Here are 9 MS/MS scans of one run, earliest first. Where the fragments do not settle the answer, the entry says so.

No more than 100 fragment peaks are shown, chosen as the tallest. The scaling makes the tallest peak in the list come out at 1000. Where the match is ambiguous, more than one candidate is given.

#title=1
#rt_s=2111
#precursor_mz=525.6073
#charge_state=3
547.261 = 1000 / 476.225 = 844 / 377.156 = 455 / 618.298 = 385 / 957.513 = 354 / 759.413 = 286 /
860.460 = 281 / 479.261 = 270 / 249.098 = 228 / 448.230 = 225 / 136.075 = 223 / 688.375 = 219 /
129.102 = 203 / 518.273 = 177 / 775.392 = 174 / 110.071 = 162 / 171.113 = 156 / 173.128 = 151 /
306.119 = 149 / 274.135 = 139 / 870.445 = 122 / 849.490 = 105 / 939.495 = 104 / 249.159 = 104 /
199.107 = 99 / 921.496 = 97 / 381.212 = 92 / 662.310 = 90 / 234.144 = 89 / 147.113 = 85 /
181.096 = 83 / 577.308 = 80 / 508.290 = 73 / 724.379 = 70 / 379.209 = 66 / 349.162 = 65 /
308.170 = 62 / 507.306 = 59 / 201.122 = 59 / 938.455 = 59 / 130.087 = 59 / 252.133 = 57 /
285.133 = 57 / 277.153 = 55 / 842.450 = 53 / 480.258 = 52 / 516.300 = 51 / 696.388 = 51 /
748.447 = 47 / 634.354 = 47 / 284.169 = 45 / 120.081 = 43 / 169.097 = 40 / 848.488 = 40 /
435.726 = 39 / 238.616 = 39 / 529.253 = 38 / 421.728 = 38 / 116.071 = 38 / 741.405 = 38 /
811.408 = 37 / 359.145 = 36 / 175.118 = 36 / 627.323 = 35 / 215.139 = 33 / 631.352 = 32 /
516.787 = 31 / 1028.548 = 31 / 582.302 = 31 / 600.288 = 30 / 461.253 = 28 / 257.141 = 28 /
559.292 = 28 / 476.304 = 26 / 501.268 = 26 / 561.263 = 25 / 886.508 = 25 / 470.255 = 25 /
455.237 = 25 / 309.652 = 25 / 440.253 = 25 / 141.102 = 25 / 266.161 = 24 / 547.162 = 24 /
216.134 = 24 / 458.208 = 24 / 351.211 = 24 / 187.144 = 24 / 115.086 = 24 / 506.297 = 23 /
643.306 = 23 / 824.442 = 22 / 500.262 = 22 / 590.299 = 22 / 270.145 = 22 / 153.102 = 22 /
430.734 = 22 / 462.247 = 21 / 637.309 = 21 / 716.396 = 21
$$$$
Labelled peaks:
  147.11 y1
  234.14 y2
  381.21 y3
  518.27 y4
  631.35 y5
  688.38 y6
  759.41 y7
  860.46 y8
  430.73 y8^2
  957.51 y9
  479.26 y9^2
  1028.55 y10
  249.10 b2
  306.12 b3
  377.16 b4
  476.23 b5
  238.62 b5^2
  547.26 b6
  274.14 b6^2
  618.30 b7
  309.65 b7^2
  129.10 y1-H2O
  130.09 y1-NH3
  216.13 y2-H2O
  500.26 y4-H2O
  741.41 y7-H2O
  842.45 y8-H2O
  421.73 y8-H2O^2
  939.50 y9-H2O
  470.26 y9-H2O^2
  359.15 b4-H2O
  529.25 b6-H2O
  600.29 b7-H2O
  349.16 a4
  448.23 a5
  590.30 a7
  141.10 internal-AP-CO
  169.10 internal-AP
  171.11 internal-AV
  181.10 internal-PT-H2O
  199.11 internal-PT
  252.13 internal-APT-H2O
  257.14 internal-HF-CO
  270.15 internal-APT
  285.13 internal-HF
  308.17 internal-GLH
  379.21 internal-AGLH
  455.24 internal-GLHF
  577.31 internal-PTAGLH
  110.07 immonium H
  120.08 immonium F
Possible sequences: {"HE[Dehydrated]GAVAAPTAGLHFSK": "90%"}

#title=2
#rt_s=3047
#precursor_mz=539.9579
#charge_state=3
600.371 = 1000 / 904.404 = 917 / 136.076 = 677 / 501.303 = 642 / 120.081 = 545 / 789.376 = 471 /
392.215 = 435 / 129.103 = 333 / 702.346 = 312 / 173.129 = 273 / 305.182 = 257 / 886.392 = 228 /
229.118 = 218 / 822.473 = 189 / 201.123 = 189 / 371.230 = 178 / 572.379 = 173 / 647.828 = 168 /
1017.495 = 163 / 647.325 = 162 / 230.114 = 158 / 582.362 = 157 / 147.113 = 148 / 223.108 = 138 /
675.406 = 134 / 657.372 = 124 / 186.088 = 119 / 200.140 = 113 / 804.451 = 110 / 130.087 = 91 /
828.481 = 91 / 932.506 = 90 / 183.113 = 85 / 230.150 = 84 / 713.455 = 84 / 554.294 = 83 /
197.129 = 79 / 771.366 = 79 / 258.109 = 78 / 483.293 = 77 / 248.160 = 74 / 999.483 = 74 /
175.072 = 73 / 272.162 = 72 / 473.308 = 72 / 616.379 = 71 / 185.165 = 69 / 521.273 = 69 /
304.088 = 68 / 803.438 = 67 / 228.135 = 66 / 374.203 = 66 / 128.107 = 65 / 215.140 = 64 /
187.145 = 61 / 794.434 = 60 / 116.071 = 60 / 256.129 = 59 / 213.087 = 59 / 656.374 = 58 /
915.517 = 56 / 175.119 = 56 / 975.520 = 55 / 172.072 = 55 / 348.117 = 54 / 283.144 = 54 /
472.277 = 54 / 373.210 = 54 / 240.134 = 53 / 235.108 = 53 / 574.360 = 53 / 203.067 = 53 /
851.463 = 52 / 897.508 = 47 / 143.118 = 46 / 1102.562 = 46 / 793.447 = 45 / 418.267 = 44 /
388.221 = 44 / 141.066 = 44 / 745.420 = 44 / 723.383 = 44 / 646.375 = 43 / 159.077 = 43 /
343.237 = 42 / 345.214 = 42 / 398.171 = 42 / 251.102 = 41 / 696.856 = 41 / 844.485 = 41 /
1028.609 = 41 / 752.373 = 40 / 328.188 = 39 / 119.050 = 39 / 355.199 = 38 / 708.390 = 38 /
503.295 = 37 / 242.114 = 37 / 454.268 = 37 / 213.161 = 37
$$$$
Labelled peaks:
  147.11 y1
  248.16 y2
  305.18 y3
  392.22 y4
  702.35 y6
  789.38 y7
  904.40 y8
  1017.50 y9
  230.15 b2
  388.22 b4
  501.30 b5
  600.37 b6
  713.46 b7
  828.48 b8
  915.52 b9
  129.10 y1-H2O
  130.09 y1-NH3
  116.07 y2-NH3^2
  374.20 y4-H2O
  521.27 y5-H2O
  771.37 y7-H2O
  886.39 y8-H2O
  999.48 y9-H2O
  483.29 b5-H2O
  582.36 b6-H2O
  897.51 b9-H2O
  473.31 a5
  572.38 a6
  141.07 internal-TG-H2O
  159.08 internal-TG
  175.07 internal-DS-CO
  185.17 internal-LV-CO
  201.12 internal-ID-CO
  203.07 internal-DS
  213.16 internal-LV
  223.11 internal-SY-CO
  229.12 internal-ID
  235.11 internal-FS
  251.10 internal-SY
  272.16 internal-TGL
  328.19 internal-VID
  371.23 internal-TGLV
  373.21 internal-TTGL
  398.17 internal-SYF
  120.08 immonium F
  136.08 immonium Y
Possible sequences: {"KTTGLVIDSYFSGTK picked at isotope +1": "99%"}

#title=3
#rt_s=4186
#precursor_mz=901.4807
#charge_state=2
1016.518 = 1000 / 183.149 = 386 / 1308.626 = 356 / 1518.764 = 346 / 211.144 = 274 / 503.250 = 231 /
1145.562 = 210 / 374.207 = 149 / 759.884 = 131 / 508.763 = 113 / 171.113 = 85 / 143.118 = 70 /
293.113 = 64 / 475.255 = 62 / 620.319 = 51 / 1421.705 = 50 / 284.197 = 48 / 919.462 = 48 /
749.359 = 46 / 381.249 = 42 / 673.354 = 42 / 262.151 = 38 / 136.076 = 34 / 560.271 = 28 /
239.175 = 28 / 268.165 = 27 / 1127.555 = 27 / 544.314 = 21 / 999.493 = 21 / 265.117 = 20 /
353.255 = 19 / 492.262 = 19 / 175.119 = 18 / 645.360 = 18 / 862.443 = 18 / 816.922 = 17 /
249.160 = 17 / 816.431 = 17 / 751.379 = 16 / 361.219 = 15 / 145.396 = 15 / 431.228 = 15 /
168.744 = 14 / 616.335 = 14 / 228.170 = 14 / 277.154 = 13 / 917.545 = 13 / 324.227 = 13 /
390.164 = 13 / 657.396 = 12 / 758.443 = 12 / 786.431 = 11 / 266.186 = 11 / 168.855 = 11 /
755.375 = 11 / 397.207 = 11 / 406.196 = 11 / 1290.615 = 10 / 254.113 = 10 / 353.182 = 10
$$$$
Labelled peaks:
  175.12 y1
  749.36 y6
  862.44 y7
  919.46 y8
  1016.52 y9
  508.76 y9^2
  1145.56 y10
  1308.63 y11
  1421.71 y12
  1518.76 y13
  759.88 y13^2
  816.43 y14^2
  171.11 b2
  284.20 b3
  381.25 b4
  657.40 b6
  786.43 b7
  999.49 y9-NH3
  1127.56 y10-H2O
  1290.62 y11-H2O
  266.19 b3-H2O
  143.12 a2
  353.26 a4
  758.44 a7
  183.15 internal-IP-CO
  211.14 internal-IP
  249.16 internal-IY-CO
  265.12 internal-YE-CO
  268.17 internal-PGL
  277.15 internal-IY
  293.11 internal-YE
  324.23 internal-IIP
  374.21 internal-PIY
  390.16 internal-YEP
  397.21 internal-EPGL
  406.20 internal-IYE
  503.25 internal-PIYE
  136.08 immonium Y
Possible sequences: {"GIIPIYEPGLE[Methyl]AM[Oxidation]VNR": "85%"}

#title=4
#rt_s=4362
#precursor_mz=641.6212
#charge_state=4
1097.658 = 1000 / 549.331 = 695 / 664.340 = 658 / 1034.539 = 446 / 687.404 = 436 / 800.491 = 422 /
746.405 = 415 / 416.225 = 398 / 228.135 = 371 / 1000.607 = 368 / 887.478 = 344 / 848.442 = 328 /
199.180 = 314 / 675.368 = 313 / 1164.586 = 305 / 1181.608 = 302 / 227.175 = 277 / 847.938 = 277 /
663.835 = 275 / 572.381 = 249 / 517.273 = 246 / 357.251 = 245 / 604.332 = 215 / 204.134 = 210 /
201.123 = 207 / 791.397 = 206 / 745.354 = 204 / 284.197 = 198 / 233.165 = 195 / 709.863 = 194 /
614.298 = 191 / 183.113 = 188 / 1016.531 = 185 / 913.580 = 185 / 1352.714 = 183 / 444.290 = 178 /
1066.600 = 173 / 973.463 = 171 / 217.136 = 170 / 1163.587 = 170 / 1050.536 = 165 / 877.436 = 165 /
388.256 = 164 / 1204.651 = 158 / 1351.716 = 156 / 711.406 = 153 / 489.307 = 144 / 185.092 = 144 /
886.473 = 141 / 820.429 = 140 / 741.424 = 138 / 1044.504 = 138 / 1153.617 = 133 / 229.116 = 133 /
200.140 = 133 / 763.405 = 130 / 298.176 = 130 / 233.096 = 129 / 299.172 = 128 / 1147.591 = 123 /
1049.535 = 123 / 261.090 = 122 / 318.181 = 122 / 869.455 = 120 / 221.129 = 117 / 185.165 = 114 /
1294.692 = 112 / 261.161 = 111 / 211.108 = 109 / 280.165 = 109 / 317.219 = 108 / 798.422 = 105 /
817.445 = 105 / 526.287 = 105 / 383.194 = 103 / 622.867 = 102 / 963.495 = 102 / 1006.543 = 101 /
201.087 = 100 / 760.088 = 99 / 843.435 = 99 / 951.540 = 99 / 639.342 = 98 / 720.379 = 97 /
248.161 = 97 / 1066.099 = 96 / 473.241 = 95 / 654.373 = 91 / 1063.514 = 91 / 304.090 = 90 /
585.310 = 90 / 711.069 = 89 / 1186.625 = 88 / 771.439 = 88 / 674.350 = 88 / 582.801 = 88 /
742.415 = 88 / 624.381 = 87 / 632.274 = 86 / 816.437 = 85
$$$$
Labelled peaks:
  357.25 y3
  572.38 y5
  687.40 y6
  800.49 y7
  913.58 y8
  1000.61 y9
  1097.66 y10
  549.33 y10^2
  622.87 y11^2
  1066.10 y19^2
  711.07 y19^3
  760.09 y20^3
  284.20 b3
  951.54 b9-NH3
  816.44 b15-NH3^2
  280.17 internal-PSL-H2O
  298.18 internal-PSL
  318.18 internal-GLF
  526.29 internal-PSLID
  711.41 y19^3 M+1
  1066.60 y19^2 M+1
Possible sequences: {"LGLFANVRPTFTFPSLIDKSPLK picked at isotope +2": "98%"}

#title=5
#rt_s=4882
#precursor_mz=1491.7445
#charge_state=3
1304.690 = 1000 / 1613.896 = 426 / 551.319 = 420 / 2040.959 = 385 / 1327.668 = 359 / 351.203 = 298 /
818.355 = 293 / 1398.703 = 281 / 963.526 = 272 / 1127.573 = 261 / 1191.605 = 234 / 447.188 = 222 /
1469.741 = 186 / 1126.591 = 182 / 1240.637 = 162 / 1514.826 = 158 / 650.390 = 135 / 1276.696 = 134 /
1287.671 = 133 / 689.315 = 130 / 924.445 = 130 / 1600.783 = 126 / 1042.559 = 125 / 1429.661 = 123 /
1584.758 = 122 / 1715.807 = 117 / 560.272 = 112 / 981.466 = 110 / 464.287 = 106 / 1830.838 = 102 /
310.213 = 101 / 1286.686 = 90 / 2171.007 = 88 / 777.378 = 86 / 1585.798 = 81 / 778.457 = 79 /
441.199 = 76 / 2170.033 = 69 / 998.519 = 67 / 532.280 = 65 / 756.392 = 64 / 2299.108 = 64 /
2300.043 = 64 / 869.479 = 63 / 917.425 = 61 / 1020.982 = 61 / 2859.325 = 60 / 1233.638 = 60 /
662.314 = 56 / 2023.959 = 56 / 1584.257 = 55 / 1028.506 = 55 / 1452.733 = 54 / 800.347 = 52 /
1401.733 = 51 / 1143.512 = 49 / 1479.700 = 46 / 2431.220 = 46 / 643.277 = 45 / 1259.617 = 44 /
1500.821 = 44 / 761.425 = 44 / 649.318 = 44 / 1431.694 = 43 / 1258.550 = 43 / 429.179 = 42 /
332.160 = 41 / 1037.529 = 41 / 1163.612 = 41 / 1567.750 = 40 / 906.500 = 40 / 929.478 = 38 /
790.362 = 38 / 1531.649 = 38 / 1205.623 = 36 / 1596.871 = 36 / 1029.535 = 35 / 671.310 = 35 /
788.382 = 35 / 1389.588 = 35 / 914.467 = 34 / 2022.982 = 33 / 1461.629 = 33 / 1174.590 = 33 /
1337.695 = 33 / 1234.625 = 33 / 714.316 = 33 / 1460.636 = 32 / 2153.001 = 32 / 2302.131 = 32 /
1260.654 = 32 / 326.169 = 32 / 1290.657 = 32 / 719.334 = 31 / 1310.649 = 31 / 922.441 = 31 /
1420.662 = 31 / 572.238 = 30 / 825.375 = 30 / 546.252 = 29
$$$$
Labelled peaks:
  351.20 y3
  464.29 y4
  551.32 y5
  650.39 y6
  906.50 y8
  963.53 y9
  1126.59 y10
  1240.64 y11
  1327.67 y12
  1398.70 y13
  1469.74 y14
  1600.78 y15
  1715.81 y16
  1830.84 y17
  2040.96 y19
  1020.98 y19^2
  2170.03 y20
  1429.66 y26^2
  1584.26 y29^2
  649.32 b5
  777.38 b6
  924.45 b7
  981.47 b8
  1191.61 b10
  1304.69 b11
  1401.73 b12
  1514.83 b13
  1613.90 b14
  2431.22 b21
  761.43 y7-NH3
  1310.65 y12-NH3
  2022.98 y19-H2O
  2023.96 y19-NH3
  2153.00 y20-NH3
  1420.66 y26-H2O^2
  1174.59 b10-NH3
  1286.69 b11-H2O
  1287.67 b11-NH3
  1596.87 b14-NH3
  1163.61 a10
  1276.70 a11
  310.21 internal-PIV
  326.17 internal-PLD
  332.16 internal-PFS
  441.20 internal-PLDD
  447.19 internal-PFSD
  560.27 internal-PFSDI
  572.24 internal-PLDDM
  643.28 internal-PLDDMA
  689.32 internal-PFSDIE
  1584.76 y29^2 M+1
Possible sequences: {"VYKEEQFGPIIPIVPFSDIEEPLDDMAASNYGQQVSLFGK picked at isotope +2": "99%"}

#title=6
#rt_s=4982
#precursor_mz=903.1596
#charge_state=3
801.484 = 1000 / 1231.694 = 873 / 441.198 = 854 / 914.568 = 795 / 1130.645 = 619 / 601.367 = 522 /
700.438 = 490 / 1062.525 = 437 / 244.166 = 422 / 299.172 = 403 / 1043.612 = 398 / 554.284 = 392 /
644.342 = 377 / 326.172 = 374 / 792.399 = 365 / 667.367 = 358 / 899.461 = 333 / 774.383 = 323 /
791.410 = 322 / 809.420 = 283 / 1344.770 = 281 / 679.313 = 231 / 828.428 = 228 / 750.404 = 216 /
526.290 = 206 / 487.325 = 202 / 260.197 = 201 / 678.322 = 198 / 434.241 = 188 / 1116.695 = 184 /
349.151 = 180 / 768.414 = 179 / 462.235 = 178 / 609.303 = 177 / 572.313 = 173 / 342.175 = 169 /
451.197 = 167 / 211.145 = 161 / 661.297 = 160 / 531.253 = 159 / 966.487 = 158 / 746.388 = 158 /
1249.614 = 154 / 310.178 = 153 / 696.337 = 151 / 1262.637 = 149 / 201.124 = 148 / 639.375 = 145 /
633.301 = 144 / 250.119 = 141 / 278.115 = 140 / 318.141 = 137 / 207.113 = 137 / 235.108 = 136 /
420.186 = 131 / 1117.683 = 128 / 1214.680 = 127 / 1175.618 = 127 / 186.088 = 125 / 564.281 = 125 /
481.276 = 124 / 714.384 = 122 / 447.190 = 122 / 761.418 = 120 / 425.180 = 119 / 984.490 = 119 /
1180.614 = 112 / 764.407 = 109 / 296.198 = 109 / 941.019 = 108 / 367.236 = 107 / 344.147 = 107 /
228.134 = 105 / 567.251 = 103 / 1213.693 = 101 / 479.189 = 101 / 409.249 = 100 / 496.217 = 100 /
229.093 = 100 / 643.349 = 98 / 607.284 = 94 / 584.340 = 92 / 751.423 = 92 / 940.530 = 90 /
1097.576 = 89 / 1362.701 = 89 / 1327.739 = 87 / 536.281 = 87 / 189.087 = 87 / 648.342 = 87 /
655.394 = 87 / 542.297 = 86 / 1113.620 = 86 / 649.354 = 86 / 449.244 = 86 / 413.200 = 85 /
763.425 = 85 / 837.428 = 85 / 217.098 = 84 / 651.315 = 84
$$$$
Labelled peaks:
  260.20 y2
  487.33 y4
  244.17 y4^2
  601.37 y5
  700.44 y6
  801.48 y7
  914.57 y8
  1043.61 y9
  1130.65 y10
  1231.69 y11
  1344.77 y12
  299.17 b3
  462.24 b4
  609.30 b5
  696.34 b6
  809.42 b7
  1249.61 b11
  1362.70 b12
  584.34 y5-NH3
  1113.62 y10-NH3
  1327.74 y12-NH3
  940.53 y17-H2O^2
  941.02 y17-NH3^2
  678.32 b6-H2O
  679.31 b6-NH3
  791.41 b7-H2O
  792.40 b7-NH3
  434.24 a4
  186.09 internal-AN
  189.09 internal-TS
  201.12 internal-SI
  207.11 internal-FS-CO
  211.15 internal-IP
  217.10 internal-FS-H2O
  228.13 internal-NL
  229.09 internal-NN
  235.11 internal-FS
  250.12 internal-NY-CO
  278.12 internal-NY
  326.17 internal-PID
  342.18 internal-NNL
  344.15 internal-IDD
  349.15 internal-ANY
  425.18 internal-NYF
  441.20 internal-PIDD
  496.22 internal-ANYF
  554.28 internal-PIDDL
  667.37 internal-PIDDLL
Possible sequences: {"IANYFSIPIDDLLTSELTVNNLLK picked at isotope +1": "99%"}

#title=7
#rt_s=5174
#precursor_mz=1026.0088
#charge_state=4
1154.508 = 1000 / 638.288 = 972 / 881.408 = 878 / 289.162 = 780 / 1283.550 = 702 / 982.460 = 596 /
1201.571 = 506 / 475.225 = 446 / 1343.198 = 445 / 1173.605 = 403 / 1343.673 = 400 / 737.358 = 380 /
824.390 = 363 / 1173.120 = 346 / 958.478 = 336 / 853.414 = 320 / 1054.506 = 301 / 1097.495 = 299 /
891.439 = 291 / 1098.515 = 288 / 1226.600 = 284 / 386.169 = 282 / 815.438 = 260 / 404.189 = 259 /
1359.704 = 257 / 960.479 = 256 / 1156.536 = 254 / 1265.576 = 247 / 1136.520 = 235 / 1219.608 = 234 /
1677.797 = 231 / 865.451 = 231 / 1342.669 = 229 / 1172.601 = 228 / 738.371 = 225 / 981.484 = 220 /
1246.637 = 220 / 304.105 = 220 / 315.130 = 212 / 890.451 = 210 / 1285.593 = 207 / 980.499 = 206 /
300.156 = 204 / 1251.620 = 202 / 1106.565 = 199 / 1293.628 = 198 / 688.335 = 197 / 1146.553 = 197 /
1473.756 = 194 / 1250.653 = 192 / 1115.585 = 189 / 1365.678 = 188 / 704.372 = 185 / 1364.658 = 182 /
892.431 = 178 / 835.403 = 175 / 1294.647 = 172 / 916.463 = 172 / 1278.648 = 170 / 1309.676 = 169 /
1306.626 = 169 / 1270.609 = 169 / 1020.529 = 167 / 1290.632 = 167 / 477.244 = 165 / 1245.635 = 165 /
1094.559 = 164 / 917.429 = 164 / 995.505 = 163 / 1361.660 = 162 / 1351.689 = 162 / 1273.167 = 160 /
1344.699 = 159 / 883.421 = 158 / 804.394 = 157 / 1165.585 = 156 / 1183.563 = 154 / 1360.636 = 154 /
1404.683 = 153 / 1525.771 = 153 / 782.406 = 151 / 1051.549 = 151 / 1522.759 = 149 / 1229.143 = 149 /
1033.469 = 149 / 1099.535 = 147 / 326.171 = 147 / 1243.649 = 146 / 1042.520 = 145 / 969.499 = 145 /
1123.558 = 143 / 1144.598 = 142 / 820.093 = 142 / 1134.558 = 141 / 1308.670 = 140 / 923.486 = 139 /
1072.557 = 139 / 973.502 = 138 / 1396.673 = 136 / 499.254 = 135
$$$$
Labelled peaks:
  289.16 y2
  404.19 y3
  475.23 y4
  638.29 y5
  737.36 y6
  824.39 y7
  881.41 y8
  1343.67 y37^3
  315.13 b3
  386.17 b4
  499.25 b5
  1123.56 b20^2
  1359.70 b25^2
  1054.51 b10-NH3
  300.16 internal-DAI
Possible sequences: {"AQDAITAM[Oxidation]RPYADKLTELLQNLSASLEGDSGSVYADNR picked at isotope +1": "85%"}

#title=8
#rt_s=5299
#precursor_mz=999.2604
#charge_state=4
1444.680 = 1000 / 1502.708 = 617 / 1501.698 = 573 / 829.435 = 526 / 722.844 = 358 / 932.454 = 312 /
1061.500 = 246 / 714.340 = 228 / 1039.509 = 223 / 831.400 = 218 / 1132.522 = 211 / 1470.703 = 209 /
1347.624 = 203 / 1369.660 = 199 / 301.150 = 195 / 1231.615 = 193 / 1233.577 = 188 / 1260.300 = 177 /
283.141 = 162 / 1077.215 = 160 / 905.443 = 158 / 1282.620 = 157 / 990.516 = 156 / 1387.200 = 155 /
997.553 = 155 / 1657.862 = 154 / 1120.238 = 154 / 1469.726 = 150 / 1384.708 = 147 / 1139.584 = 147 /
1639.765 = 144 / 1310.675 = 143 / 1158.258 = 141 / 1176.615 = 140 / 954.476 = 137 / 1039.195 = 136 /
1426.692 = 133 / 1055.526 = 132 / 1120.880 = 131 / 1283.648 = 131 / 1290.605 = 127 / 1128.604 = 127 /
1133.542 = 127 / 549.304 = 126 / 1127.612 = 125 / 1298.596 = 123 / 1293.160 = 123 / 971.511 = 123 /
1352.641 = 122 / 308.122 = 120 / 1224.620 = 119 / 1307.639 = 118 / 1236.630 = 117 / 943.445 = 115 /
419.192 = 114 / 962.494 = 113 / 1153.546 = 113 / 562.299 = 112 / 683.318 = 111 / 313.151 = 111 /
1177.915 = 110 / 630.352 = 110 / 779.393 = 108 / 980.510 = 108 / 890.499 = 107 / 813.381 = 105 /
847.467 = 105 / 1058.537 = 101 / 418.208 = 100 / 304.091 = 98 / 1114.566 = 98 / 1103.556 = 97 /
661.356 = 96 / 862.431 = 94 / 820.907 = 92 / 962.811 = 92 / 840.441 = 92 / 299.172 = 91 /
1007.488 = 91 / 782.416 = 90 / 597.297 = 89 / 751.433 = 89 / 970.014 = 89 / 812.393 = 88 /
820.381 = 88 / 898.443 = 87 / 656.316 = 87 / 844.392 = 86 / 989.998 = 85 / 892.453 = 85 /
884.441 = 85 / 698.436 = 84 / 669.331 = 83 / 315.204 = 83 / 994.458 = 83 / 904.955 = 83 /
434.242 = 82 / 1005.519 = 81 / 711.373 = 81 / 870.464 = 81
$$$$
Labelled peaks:
  434.24 y4
  597.30 y5
  831.40 y7
  932.45 y8
  1061.50 y9
  1132.52 y10
  1233.58 y11
  1347.62 y12
  1444.68 y13
  722.84 y13^2
  779.39 y14^2
  698.44 b6
  997.55 b9
  813.38 y7-H2O
  1426.69 y13-H2O
  714.34 y13-NH3^2
  1369.66 y24-NH3^2
  1639.77 y29-NH3^2
  1128.60 b20-NH3^2
  313.15 internal-PNT
Possible sequences: {"LVFPQILDAIQEDIKN[Deamidated]TVFSYIPNTAETSFYGMVK picked at isotope +1": "45%", "LVFPQILDAIQEDIKNTVFSYIPNTAETSFYGMVK picked at isotope +2": "25%", "LVFPQILDAIQ[Deamidated]EDIKNTVFSYIPNTAETSFYGMVK picked at isotope +1": "15%"}
The extra dalton could be deamidation or an isotope peak.

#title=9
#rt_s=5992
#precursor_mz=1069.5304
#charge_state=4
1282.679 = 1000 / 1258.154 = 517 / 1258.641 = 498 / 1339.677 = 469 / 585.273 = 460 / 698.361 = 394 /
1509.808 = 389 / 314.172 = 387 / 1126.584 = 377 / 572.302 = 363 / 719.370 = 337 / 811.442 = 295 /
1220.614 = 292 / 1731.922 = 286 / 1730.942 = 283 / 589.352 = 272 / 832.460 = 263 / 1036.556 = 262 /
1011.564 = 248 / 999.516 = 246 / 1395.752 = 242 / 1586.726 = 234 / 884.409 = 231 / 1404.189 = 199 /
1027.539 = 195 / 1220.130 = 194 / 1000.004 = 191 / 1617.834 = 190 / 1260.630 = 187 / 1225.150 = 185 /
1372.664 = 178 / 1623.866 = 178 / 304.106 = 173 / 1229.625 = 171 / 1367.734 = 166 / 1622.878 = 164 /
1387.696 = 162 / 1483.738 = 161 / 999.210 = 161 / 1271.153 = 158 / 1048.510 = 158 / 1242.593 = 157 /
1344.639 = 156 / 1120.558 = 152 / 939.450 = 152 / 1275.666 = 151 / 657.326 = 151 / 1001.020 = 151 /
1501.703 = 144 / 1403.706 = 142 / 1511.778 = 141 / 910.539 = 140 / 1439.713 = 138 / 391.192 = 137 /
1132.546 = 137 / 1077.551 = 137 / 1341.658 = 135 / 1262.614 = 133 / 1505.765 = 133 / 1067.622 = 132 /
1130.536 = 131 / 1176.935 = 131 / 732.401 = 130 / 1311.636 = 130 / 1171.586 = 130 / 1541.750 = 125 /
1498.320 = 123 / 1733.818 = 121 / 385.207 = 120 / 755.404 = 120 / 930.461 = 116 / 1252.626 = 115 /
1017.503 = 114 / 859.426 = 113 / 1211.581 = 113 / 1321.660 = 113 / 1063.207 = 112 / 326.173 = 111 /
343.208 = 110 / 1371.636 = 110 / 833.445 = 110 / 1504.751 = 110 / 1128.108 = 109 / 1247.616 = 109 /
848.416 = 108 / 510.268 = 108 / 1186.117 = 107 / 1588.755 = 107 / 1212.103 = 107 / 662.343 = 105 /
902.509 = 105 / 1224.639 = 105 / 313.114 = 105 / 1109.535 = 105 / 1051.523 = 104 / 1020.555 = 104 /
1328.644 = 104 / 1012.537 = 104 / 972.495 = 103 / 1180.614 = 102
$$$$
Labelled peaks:
  391.19 y3
  585.27 y5
  698.36 y6
  811.44 y7
  1011.56 y9
  1126.58 y10
  1282.68 y12
  1395.75 y13
  1509.81 y14
  755.40 y14^2
  1622.88 y15
  1220.13 y23^2
  314.17 b3
  1242.59 b11
  1371.64 b12
  1586.73 b15
  1733.82 b16
  385.21 internal-EAIA
Possible sequences: {"IEAIAQNMHYAESGAFTGEISADMLLNIGVDTVIIGHSER picked at isotope +2": "90%"}

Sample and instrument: Sample: Maribacter sp. MAR_2009_72. The study asks how particle-associated Maribacter strains degrade laminarin without a canonical polysaccharide utilization locus. Maribacter sp. MAR_2009_72 was grown on limiting casamino acids alone or with added laminarin, glucose or galactose, in triplicate cultures, and whole-cell proteomes were compared. The proteins underwent trypsin digestion. Tandem mass spectra were obtained on Q Exactive HF by means of HCD fragmentation.